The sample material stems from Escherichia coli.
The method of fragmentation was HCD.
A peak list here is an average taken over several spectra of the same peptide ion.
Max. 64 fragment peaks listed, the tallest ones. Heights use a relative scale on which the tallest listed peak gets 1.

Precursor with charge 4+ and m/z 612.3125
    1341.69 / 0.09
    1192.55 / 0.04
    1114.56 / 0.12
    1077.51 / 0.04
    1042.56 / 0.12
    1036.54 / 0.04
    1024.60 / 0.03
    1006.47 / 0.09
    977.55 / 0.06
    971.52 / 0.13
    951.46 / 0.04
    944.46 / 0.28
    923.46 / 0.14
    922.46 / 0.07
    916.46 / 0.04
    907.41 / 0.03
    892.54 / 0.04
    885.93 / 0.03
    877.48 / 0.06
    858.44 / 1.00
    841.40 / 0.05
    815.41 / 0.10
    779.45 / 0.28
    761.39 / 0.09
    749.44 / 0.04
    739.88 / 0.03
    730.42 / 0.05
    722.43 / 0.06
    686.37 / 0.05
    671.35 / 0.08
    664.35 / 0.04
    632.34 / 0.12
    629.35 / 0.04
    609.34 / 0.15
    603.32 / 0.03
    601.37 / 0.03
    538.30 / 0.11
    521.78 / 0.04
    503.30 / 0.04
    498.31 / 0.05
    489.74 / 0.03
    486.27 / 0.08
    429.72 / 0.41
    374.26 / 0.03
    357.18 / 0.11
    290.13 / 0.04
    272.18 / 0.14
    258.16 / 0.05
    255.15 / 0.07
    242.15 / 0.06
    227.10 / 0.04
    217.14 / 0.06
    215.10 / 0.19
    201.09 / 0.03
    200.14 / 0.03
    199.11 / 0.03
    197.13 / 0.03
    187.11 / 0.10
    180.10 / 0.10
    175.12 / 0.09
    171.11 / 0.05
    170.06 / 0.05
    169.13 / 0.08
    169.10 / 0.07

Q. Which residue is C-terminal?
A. R, arginine.

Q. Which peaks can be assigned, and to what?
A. 175.12: y1 +R, 374.26: y3 +KA, 503.30: y4 +E, 632.34: y5 +E, 761.39: y6 +E, 858.44: y7 +P, 429.72: y7^2+, 971.52: y8 +L, 486.27: y8^2+, 1042.56: y9 +A, 521.78: y9^2+, 664.35: y12^2+ +DGL, 215.10: b2 +VD, 1006.47: b9, 841.40: b8-18, 187.11: a2, 171.11: internal GL, 199.11: internal PE-28, 200.14: internal KA, 201.09: internal AE, 227.10: internal PE, 242.15: internal GLA, 357.18: internal DGLA

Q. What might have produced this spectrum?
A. VDAEGMKQFIDGLALPEEEKAR - secure, 99%

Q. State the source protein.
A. Adenylosuccinate lyase (purB, P0AB89), residues 414 to 435.

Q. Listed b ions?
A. b2 and b9.

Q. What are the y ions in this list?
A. y1, y3, y4, y5, y6, y7, y8, y9 and y12.

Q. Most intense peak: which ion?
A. m/z 858.44 is labelled y7, which refers to the last 7 residues (PEEEKAR), charge 1+.